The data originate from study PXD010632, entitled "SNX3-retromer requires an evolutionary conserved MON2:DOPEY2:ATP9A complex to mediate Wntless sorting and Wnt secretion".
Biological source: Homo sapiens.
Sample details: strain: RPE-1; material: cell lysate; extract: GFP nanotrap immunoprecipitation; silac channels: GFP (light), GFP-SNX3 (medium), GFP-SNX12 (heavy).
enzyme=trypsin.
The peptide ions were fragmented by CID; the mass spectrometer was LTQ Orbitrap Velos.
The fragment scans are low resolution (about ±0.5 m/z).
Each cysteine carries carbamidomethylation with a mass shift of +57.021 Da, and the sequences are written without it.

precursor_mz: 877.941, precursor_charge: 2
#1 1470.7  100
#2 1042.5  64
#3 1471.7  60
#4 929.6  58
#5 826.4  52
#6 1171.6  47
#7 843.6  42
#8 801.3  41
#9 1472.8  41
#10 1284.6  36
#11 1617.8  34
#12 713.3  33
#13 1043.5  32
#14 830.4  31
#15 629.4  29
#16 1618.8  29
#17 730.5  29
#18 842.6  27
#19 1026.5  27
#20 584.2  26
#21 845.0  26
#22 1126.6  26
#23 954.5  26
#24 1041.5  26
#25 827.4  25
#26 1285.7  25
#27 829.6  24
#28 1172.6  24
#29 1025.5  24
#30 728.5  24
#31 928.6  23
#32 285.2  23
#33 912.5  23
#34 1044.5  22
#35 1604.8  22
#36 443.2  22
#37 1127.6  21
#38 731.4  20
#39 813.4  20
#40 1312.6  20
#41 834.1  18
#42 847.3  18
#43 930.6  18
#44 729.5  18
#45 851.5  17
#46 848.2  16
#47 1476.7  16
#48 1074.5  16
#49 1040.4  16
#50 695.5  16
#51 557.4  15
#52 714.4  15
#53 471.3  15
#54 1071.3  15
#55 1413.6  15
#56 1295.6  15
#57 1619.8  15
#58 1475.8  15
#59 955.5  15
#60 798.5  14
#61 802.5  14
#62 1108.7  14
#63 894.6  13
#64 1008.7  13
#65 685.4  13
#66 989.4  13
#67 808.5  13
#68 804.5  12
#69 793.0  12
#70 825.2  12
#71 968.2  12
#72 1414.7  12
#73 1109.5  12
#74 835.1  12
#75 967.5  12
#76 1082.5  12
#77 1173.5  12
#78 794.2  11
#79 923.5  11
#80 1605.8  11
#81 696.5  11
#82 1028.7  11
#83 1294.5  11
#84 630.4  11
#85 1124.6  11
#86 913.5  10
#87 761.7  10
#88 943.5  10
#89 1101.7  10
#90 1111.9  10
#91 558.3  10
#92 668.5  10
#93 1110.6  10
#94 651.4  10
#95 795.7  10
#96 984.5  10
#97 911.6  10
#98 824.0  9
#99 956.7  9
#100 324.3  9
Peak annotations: y3 +YEK[Label:2H(4)] 443.2; y4 +W 629.4; y5 +T 730.5; y6 +A 801.3; y7 +Q 929.6; y8 +I 1042.5; y9 +E 1171.6; y10 +L 1284.6; y11 +E 1413.6; y12 +G 1470.7; y13 +F 1617.8; b2 +HF 285.2; b4 +GE 471.3; b5 +L 584.2; b6 +E 713.3; b7 +I 826.4; b8 +Q 954.5; b9 +A 1025.5; b10 +T 1126.6; b11 +W 1312.6; b12 +Y 1475.8; b13 +E 1604.8; y7-NH3 912.5; b11-H2O 1294.5; b11-NH3 1295.6; a6 685.4; y4 iso1 630.4; b6 iso1 714.4; b7 iso1 827.4; y7-NH3 iso1 913.5; y7 iso1 930.6; b8 iso1 955.5; y8 iso1 1043.5; b10 iso1 1127.6; y9 iso1 1172.6; y10 iso1 1285.7; y11 iso1 1414.7; y12 iso1 1471.7; b12 iso1 1476.7; b13 iso1 1605.8; y13 iso1 1618.8
Top hit: HFGELEIQATWYEK[Label:2H(4)]
How sure: high, 99%
Modified residues: a SILAC label on K14
Chemical formula: C82H111[2H]4N19O24
Calculated mass: 1753.8613 Da
Explained intensity: 55%
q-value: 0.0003